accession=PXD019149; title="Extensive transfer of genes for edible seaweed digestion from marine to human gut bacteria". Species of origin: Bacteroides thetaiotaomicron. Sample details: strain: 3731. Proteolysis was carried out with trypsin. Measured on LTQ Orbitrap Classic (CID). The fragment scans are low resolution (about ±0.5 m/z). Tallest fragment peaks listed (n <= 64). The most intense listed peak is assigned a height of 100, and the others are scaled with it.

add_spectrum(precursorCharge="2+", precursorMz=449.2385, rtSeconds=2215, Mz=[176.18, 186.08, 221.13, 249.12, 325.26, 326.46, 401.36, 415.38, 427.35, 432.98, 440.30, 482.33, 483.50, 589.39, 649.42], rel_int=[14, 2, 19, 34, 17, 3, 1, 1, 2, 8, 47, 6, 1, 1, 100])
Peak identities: 649.42 is y_5, 325.26 is y_5++, 249.12 is b_2 +FT, 221.13 is a_2, 440.30 is precursor-H2O++
Sequences that fit:
- FTPIYEK, 60%
Precursor neutral mass: 896.462 Da